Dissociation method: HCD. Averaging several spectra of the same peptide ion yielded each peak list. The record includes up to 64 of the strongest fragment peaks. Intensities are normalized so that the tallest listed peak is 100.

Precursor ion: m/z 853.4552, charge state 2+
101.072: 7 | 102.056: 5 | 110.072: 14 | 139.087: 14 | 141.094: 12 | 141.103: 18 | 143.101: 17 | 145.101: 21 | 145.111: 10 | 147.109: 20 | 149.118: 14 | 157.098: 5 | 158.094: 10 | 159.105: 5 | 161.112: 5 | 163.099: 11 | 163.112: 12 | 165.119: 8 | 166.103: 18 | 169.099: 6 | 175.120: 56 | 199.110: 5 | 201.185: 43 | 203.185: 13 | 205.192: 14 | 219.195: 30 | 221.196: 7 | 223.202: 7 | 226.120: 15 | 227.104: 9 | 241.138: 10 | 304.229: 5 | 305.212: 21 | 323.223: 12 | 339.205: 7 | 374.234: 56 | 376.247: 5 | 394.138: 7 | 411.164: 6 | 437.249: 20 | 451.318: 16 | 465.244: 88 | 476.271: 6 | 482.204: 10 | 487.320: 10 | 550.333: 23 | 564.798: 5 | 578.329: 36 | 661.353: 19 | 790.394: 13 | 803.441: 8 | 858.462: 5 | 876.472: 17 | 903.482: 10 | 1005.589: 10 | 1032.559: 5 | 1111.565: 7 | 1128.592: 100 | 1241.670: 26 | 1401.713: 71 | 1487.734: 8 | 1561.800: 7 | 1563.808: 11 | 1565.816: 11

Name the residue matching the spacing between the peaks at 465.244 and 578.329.
Here the gap is 113.085, a match for leucine or isoleucine (L/I) with its residue mass of 113.084.

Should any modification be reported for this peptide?
Affirmative: an iTRAQ 8-plex tag on the N-terminus and carbamidomethylation on C1.

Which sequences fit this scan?
(itraq8)-C(cam)LPQLENAGMLR (prob. 99%)

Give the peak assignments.
  101.072 immonium Q
  102.056 immonium E
  158.094 y1-NH3
  175.120 y1
  226.120 int. PQ
  305.212 intact tag
  339.205 int. LPQ
  437.249 a1
  465.244 b1
  476.271 y4
  550.333 a2
  564.798 y10²⁺
  578.329 b2
  661.353 y6
  790.394 y7
  803.441 b4
  903.482 y8
  1111.565 y10-NH3
  1128.592 y10
  1241.670 y11
  1401.713 b10-NH3

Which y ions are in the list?
y1, y4, y6, y7, y8, y10 and y11.

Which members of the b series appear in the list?
b1, b2 and b4.

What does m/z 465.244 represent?
Ion b1 is the peak at m/z 465.244: the first residue (C), charge 1+.

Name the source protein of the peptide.
Ribosome-binding ATPase YchF (ychF, P0ABU2), residues 168 to 179.